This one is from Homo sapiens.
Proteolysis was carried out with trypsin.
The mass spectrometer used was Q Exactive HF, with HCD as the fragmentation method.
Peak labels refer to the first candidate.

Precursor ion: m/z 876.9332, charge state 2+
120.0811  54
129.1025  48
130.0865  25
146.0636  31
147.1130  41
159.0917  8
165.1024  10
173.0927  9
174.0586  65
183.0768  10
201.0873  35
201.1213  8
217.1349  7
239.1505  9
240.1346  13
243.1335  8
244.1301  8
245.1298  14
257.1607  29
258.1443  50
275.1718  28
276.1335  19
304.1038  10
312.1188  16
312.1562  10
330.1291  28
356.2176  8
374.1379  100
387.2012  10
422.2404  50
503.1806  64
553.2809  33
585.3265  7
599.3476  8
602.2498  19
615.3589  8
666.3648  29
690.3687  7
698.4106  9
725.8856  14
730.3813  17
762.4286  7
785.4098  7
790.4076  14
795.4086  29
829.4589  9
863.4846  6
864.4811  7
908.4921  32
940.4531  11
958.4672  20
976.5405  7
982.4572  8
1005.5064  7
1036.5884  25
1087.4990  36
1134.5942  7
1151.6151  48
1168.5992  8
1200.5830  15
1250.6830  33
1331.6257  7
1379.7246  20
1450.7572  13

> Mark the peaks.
{"immonium F": 120.0811, "y1-H2O": 129.1025, "y1-NH3": 130.0865, "a1": 146.0636, "y1": 147.1130, "EA-CO internal": 173.0927, "b1": 174.0586, "EA-H2O internal": 183.0768, "EA internal": 201.0873, "LE internal": 243.1335, "DK internal": 244.1301, "LM internal": 245.1298, "y2-H2O": 257.1607, "y2-NH3": 258.1443, "y2": 275.1718, "FQ internal": 276.1335, "EAE-H2O internal": 312.1188, "EAE internal": 330.1291, "LEL internal": 356.2176, "b3": 374.1379, "y3": 422.2404, "b4": 503.1806, "y4": 553.2809, "b5": 602.2498, "y5": 666.3648, "y11++": 690.3687, "y12++": 725.8856, "y13++": 790.4076, "y6": 795.4086, "y7": 908.4921, "b8-H2O": 940.4531, "y8": 1036.5884, "b9": 1087.4990, "y9-NH3": 1134.5942, "y9": 1151.6151, "b10": 1200.5830, "y10": 1250.6830, "b11": 1331.6257, "y11": 1379.7246, "y12": 1450.7572}

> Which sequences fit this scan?
[+42.0106]-MEAEVDKLELMFQK [confident, 99%]